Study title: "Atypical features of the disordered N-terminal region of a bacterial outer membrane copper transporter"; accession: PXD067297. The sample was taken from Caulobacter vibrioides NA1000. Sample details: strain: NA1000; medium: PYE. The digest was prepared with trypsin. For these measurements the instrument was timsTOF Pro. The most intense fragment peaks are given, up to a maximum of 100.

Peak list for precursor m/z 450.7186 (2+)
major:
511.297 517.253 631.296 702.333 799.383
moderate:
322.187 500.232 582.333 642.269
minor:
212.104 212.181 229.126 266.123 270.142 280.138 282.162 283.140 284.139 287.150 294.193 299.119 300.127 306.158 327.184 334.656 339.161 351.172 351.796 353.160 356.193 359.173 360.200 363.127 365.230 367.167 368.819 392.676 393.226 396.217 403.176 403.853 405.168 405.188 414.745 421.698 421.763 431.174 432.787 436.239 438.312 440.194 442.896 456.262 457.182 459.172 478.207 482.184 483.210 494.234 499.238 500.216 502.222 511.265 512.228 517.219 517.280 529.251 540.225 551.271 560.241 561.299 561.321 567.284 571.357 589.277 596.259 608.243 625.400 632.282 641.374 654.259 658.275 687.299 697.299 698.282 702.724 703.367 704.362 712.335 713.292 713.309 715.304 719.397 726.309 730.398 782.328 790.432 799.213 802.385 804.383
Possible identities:
1. TPANPNMR - 98%
Modifications: none
Elemental formula: C36H61N13O12S
Precursor mass error: -6.3 ppm
Backbone bonds with an ion: 5 of 7
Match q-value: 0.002
Species: Caulobacter vibrioides
Order not shown by the fragments: P5-N6, M7-R8
Assigned peaks:
y4	517.253
y6	702.333
y5	631.296
y7	799.383
y4-NH3	500.232
int PAN	283.140
y2	306.158
int NP	212.104
y3-NH3	403.176
b3	270.142
int PANPN	494.234
int NPNM	457.182